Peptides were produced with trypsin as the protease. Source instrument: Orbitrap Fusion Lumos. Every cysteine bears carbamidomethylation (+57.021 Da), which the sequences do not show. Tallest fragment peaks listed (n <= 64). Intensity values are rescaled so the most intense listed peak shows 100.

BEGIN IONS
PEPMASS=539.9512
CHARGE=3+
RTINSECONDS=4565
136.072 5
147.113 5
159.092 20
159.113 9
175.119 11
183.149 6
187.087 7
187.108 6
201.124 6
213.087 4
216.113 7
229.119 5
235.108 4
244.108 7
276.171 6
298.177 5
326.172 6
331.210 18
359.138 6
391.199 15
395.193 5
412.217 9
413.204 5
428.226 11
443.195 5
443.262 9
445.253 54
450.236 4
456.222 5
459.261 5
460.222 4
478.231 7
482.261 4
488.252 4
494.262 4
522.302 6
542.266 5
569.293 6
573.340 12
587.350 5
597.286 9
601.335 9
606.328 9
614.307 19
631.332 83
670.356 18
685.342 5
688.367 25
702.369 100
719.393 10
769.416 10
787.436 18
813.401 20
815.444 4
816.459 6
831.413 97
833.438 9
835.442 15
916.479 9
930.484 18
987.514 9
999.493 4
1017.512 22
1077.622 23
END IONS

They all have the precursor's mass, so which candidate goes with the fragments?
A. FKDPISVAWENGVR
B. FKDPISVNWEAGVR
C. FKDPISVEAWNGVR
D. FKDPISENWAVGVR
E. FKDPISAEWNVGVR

(C)
The number of matched b and y ions is 12 for A, 11 for B, 17 for C, 9 for D and 9 for E.

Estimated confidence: 0.99
Identified fragments: {"Imm-W": 159.092, "internal SV-CO": 159.113, "y1": 175.119, "internal SV": 187.108, "internal IS": 201.124, "internal DP": 213.087, "internal VE": 229.119, "b2": 276.171, "internal PIS": 298.177, "internal DPI": 326.172, "y3": 331.210, "b3": 391.199, "internal DPIS": 413.204, "y4-NH3": 428.226, "y4": 445.253, "b4": 488.252, "b9 2+": 494.262, "a5": 573.340, "b5": 601.335, "y5-NH3": 614.307, "y5": 631.332, "b6-H2O": 670.356, "y6-NH3": 685.342, "b6": 688.367, "y6": 702.369, "b7": 787.436, "y7-H2O": 813.401, "y7": 831.413, "b8": 916.479, "y8": 930.484, "b9": 987.514, "y9": 1017.512}